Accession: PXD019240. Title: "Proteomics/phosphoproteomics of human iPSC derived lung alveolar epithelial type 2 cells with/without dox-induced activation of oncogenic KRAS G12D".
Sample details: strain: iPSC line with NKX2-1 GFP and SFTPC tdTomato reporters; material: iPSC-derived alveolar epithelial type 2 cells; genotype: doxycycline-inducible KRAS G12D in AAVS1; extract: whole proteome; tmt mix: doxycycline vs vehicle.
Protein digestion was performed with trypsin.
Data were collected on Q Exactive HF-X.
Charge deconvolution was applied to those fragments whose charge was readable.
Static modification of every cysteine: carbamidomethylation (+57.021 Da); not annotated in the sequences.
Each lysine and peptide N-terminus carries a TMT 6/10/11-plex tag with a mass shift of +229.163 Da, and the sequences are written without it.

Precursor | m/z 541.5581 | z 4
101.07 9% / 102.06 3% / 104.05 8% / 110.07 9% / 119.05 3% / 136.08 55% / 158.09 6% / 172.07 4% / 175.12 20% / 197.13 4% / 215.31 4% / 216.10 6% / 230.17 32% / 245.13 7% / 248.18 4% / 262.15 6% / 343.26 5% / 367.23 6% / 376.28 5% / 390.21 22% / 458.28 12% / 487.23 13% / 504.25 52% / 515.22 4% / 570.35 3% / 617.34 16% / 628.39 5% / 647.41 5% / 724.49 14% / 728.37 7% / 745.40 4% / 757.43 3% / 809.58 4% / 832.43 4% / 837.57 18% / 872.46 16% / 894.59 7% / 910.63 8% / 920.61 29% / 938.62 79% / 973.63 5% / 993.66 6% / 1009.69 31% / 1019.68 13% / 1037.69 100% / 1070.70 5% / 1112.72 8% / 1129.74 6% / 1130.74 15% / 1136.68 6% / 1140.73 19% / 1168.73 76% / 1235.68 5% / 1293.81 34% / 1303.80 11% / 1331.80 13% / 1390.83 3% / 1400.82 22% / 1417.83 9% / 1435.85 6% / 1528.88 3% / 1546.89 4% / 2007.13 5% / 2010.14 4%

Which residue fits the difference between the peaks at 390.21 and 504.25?
Gap of 114.04 observed, consistent with residue mass 114.04 for asparagine (N).

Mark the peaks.
101.07 is imm. Q, 104.05 is imm. M, 110.07 is imm. H, 136.08 is imm. Y, 158.09 is y1-NH3, 172.07 is int(NG), 175.12 is y1, 216.10 is int(SQ), 230.17 is whole tag, 245.13 is y2-NH3, 262.15 is y2, 367.23 is b1, 390.21 is y4, 487.23 is y5-NH3, 504.25 is y5, 617.34 is y6, 724.49 is b2, 728.37 is y7-NH3, 745.40 is y7, 809.58 is a3, 832.43 is y8, 837.57 is b3, 910.63 is a4, 920.61 is b4-H2O, 938.62 is b4, 1009.69 is a5, 1019.68 is b5-H2O, 1037.69 is b5, 1140.73 is a6, 1168.73 is b6, 1303.80 is a7, 1331.80 is b7, 1400.82 is b8-H2O, 1528.88 is b9-H2O, 1546.89 is b9

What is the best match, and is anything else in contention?
HKLTVMYSQINGASR - 0.99